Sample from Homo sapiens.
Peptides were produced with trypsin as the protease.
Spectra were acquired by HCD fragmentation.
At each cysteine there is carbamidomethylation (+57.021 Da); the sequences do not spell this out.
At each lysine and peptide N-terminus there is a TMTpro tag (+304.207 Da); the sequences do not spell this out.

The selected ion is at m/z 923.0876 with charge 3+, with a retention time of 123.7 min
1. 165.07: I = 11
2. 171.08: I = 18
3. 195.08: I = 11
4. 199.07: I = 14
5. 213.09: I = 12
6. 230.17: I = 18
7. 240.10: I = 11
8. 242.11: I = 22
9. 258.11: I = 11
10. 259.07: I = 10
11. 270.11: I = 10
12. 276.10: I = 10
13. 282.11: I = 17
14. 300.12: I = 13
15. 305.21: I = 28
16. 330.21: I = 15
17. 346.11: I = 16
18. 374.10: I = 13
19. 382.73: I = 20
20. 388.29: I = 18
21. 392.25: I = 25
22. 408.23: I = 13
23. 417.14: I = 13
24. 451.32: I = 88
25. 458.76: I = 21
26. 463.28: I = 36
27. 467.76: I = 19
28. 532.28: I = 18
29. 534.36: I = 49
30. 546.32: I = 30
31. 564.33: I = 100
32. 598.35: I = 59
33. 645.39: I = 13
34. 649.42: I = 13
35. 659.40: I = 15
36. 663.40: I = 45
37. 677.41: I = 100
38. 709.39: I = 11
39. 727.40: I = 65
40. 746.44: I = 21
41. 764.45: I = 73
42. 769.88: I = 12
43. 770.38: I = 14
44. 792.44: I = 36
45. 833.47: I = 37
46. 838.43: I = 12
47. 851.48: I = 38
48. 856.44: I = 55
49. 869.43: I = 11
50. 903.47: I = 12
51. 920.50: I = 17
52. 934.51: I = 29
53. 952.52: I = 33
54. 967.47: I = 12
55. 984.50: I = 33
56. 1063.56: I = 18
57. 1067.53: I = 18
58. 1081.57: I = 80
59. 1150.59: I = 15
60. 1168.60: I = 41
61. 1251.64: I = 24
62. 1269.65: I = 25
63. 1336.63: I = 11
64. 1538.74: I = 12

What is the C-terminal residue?
Lysine, K.

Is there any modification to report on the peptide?
Yes, list phosphorylation on S12, oxidation on M14 and oxidation on M18.

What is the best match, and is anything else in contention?
SATLSSTESTAS[Phospho]EM[Oxidation]QEEM[Oxidation]K (high, 98%)

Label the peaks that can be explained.
internal QE-H2O 240.10, internal QE 258.11, internal M[Oxidation]Q 276.10, cleaved tag 305.21, b1 392.25, y1 451.32, b2 463.28, y2-CH4SO 534.36, b3-H2O 546.32, b3 564.33, y2 598.35, a4 649.42, b4-H2O 659.40, y3-CH4SO 663.40, b4 677.41, y3-H2O 709.39, y3 727.40, b5-H2O 746.44, b5 764.45, y4-CH4SO 792.44, b6-H2O 833.47, y4-H2O 838.43, b6 851.48, y4 856.44, y5-CH4SO 920.50, b7-H2O 934.51, b7 952.52, y5-NH3 967.47, y5 984.50, b8-H2O 1063.56, y6-CH4SO 1067.53, b8 1081.57, b9-H2O 1150.59, b9 1168.60, b10-H2O 1251.64, b10 1269.65, b13-H3PO4 1538.74

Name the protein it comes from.
A-kinase anchor protein 12 (AKAP12, Q02952), residues 640 to 658.